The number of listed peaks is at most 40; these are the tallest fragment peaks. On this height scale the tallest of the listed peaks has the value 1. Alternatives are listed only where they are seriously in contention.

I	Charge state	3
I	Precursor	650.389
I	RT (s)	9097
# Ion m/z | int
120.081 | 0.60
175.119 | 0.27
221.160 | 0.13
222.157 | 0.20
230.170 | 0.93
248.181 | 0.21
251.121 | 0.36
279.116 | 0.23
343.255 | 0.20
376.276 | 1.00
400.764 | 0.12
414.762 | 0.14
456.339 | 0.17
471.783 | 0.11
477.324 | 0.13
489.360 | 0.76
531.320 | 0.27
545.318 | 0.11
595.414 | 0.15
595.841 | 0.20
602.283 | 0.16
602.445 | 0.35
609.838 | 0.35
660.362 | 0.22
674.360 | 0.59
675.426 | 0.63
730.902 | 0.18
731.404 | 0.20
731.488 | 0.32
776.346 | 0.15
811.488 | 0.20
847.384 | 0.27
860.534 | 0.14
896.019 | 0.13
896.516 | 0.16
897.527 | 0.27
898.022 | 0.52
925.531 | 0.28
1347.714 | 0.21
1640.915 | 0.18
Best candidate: (tmt)-IIRSENFEELLK(tmt)
Estimated confidence: 0.99
Could also be: -
Modifications: a TMT 6/10/11-plex tag on the N-terminus and a TMT 6/10/11-plex tag on K12
Formula: C83[13C]8H151N19[15N]2O25
Theoretical neutral mass: 1948.1399 Da
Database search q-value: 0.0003
Protein's organism: Homo sapiens
Measured neutral mass: 1948.145 Da
Residues the ladder does not order: R3-E5
What each peak is: 120.081 is immonium F, 230.170 is whole tag, 343.255 is b1, 376.276 is y1, 414.762 is b5 2+, 456.339 is b2, 471.783 is b6 2+, 489.360 is y2, 545.318 is b7 2+, 595.414 is b3-NH3, 602.445 is y3, 609.838 is b8 2+, 660.362 is y9-H2O 2+, 674.360 is b9 2+, 730.902 is b10 2+, 731.404 is b10 2+ M+1, 731.488 is y4, 811.488 is b5-NH3, 860.534 is y5, 925.531 is b6-NH3, 1347.714 is b9

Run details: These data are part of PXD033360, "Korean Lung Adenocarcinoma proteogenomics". The sample was obtained from Homo sapiens. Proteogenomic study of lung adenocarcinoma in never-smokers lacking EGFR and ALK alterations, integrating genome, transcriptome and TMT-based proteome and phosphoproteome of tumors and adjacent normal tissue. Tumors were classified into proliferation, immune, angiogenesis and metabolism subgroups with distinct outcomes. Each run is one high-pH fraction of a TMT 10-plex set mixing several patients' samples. Recorded for this sample: material: lung tissue; clinical group: never-smoker lung adenocarcinoma without EGFR or ALK alteration; extract: tryptic peptides, high-pH reversed-phase fraction, global proteome; fraction: 5. The protease used was trypsin. Recorded with HCD fragmentation (instrument: Q Exactive).